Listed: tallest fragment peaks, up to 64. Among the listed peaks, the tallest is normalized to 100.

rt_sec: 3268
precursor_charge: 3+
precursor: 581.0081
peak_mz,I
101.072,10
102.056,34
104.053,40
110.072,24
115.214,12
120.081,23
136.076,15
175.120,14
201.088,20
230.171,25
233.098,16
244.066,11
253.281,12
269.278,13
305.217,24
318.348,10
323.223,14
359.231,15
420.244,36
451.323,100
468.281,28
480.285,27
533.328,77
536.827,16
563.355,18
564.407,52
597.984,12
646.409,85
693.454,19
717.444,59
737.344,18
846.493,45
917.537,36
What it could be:
1. (+304.21)-DLIAEAMEIK(+304.21): firm
Mods: a TMTpro tag on the N-terminus and a TMTpro tag on K10
Molecular formula: C65[13C]14H135N13[15N]4O23S
Calculated monoisotopic mass: 1739.9989 Da
Precursor mass error: +2.1 ppm
Intensity explained: 65%
Protein: Serine/threonine-protein kinase 3 (Stk3, Q9JI10)
Residues: 289-298
Fragment ions: 451.32 y1, 646.41 b3, 533.33 b2, 717.44 b4, 564.41 y2, 846.49 b5, 104.05 M immonium, 420.24 b1, 917.54 b6, 102.06 E immonium, 305.22 whole tag, 201.09 internal AE, 693.45 y3

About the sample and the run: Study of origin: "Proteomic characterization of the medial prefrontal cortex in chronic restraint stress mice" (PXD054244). Source species: Mus musculus. Sample conditions: material: medial prefrontal cortex. Digestion enzyme: trypsin. The experiment used Orbitrap Fusion Lumos as its mass spectrometer.